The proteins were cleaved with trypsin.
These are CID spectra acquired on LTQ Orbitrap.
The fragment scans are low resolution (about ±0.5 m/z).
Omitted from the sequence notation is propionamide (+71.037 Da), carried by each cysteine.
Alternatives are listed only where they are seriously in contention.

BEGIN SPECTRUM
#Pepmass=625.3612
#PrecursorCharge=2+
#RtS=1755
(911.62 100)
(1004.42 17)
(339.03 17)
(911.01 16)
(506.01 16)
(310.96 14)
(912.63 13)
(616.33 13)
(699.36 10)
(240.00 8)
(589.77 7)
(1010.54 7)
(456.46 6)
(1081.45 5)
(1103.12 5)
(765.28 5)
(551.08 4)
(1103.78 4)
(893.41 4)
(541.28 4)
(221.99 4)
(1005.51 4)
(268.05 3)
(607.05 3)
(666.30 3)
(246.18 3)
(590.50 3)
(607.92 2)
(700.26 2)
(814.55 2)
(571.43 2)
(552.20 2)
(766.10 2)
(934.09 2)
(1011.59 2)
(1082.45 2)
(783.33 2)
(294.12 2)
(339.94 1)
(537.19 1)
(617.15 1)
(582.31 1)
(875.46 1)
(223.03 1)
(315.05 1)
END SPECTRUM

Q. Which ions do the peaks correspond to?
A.
911.62: y8
1004.42: b10
339.03: b4
506.01: y9++
310.96: a4
912.63: y8 M+1
616.33: precursor-H2O++
699.36: y6
240.00: b3
589.77: y11++
1010.54: y9
1081.45: y10
551.08: b6
893.41: y8-H2O
541.28: y10++
221.99: b3-H2O
1005.51: b10 M+1
246.18: y2
700.26: y6 M+1
814.55: y7
571.43: y5
552.20: b6 M+1
1011.59: y9 M+1
1082.45: y10 M+1
875.46: b9

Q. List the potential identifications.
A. APAVPDKPVEVK
Reliability: 0.99

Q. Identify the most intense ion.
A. Ion: y8. m/z: 911.62. Corresponds to the last 8 residues (PDKPVEVK), charge 1+.